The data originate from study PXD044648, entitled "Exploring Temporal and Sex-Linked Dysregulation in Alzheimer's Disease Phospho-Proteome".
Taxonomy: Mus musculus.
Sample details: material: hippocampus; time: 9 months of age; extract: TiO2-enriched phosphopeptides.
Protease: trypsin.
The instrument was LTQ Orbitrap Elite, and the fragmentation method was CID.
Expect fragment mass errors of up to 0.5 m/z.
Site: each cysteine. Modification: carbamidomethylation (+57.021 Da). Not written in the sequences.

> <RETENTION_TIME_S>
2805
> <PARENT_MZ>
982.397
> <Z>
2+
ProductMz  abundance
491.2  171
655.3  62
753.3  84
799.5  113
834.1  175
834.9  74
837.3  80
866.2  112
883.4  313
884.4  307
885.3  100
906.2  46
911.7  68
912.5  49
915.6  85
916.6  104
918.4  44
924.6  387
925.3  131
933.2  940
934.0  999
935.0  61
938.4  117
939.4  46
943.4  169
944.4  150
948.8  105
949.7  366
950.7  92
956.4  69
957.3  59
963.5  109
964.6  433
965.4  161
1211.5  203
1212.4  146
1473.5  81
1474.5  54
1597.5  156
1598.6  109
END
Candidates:
  AKS(+79.97)PSSDSWTCADASTGR (confidence 0.85)
  another sequence or form (confidence 0.15)
Mods: phosphorylation on S3
Chemical formula: C75H119N24O34PS
Monoisotopic mass: 1962.7779 Da
Explained intensity: 36%
Protein match: ADP-ribosylation factor GTPase-activating protein 1 (Arfgap1, Q9EPJ9)
Protein's organism: Mus musculus
Precursor neutral mass: 1962.779 Da
Fragment ions: prec-H3PO4++ = 933.2, y11+ = 1211.5, y16-H3PO4++ = 834.1, y5+ = 491.2, y15+ = 1597.5, y11+ 13C = 1212.4, y9+ = 938.4, y15++ = 799.5, y15+ 13C = 1598.6, b7+ = 753.3, b13+ = 1473.5, y8+ = 837.3, b7-H3PO4+ = 655.3, b13+ 13C = 1474.5, y9+ 13C = 939.4